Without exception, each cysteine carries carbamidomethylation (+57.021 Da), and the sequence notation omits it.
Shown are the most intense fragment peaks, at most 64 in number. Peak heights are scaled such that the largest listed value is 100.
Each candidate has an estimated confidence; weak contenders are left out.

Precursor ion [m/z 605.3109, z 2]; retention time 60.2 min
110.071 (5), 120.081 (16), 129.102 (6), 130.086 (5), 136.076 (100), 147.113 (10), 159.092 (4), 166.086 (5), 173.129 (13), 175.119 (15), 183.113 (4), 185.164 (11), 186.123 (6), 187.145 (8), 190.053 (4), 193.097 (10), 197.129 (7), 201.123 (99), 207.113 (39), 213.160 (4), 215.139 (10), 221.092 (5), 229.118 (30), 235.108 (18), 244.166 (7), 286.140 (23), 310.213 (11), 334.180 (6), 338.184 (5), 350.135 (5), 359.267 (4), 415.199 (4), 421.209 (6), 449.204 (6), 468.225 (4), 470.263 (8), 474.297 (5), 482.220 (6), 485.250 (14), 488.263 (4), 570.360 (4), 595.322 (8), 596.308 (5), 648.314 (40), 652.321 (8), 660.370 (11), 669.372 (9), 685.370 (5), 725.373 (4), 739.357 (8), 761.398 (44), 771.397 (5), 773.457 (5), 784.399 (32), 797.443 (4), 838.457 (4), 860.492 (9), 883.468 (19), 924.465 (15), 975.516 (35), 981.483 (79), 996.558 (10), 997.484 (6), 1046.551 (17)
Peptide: YADSLWDIVK [0.99]
Modifications: none
Elemental formula: C57H84N12O17
Precursor mass error: -0.4 ppm
Intensity explained: 31%
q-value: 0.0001
Measured neutral mass: 1208.607 Da
Residues the ladder does not order: I8-V9
Ions assigned:
129.102: y1-H2O
130.086: y1-NH3
136.076: immonium Y
147.113: y1
159.092: immonium W
207.113: a2
235.108: b2
350.135: b3
359.267: y3
415.199: int(LWD)
474.297: y4
488.263: y8²⁺
596.308: precursor-H2O²⁺
660.370: y5
773.457: y6
860.492: y7
975.516: y8
1046.551: y9
Probably mixed in: DLGYLYFYR (2+, m/z 605.30): y1 175.119, b2 229.118, b3 286.140, y2 338.184, b4 449.204, y3 485.250, y4 648.314, y5 761.398, y6 924.465, y7 981.483

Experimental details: Sampled organism(s): Scophthalmus maximus. Recorded for this sample: material: liver lipid droplets; time: 48 hours post-injection; treatment: PBS injection (control). The enzyme used for digestion was trypsin. Spectra were recorded on Q Exactive HF using HCD fragmentation.